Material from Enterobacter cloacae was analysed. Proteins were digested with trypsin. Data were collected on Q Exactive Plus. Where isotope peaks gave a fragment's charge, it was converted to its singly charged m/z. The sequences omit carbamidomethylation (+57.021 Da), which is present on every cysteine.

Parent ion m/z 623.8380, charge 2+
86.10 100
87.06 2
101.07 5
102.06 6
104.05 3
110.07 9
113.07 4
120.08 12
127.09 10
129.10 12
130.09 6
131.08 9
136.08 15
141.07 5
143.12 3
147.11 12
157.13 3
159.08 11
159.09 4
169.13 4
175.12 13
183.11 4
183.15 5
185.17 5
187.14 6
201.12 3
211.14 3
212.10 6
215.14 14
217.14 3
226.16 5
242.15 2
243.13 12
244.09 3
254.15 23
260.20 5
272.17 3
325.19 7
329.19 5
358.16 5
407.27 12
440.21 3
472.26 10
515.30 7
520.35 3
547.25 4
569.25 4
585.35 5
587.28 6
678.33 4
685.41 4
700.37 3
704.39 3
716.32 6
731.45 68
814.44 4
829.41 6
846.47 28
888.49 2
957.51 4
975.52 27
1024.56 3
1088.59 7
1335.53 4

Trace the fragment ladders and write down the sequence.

Precursor neutral mass is 1245.661 Da (m/z 623.8380, charge state 2+).

y fragments, read from the C-terminus, starting with one water and one proton (19.018):
y1 147.11: +128.09 = K
y2 260.20: +113.09 = L/I
y3 407.27: +147.07 = F
y4 520.35: +113.08 = L/I
y6 731.45: +211.10 = perhaps N + P (order unknown)
y7 846.47: +115.02 = D
y8 975.52: +129.05 = E
y9 1088.59: +113.07 = L/I
The last y ion falls 158.08 short of MH+, which corresponds to perhaps A + S, or G + T (order unknown)

Putting the steps together: <gap 158.08>LED<gap 211.10>LFLK. This is not a full sequence. L = Leu or Ile.

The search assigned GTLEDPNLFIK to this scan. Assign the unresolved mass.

GT accounts for the 158.08 gap (calc. 158.069).
PN accounts for the 211.10 gap (calc. 211.096).
Its calculated mass is 1245.661 Da, and the precursor gives 1245.661.

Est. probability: 0.99
Peak identities:
y1: 147.11
y2: 260.20
y3: 407.27
y4: 520.35
y6: 731.45
y7: 846.47
y8: 975.52
y9: 1088.59
b2: 159.08
y1-H2O: 129.10
y1-NH3: 130.09
y8-H2O: 957.51
b2-H2O: 141.07
b3-H2O: 254.15
a2: 131.08
int. TL-CO: 187.14
int. PN: 212.10
int. TL: 215.14
int. LE: 243.13
int. PNL: 325.19
int. LED: 358.16
int. DPNL: 440.21
int. PNLF: 472.26
imm. L/I: 86.10
imm. N: 87.06
imm. E: 102.06
imm. F: 120.08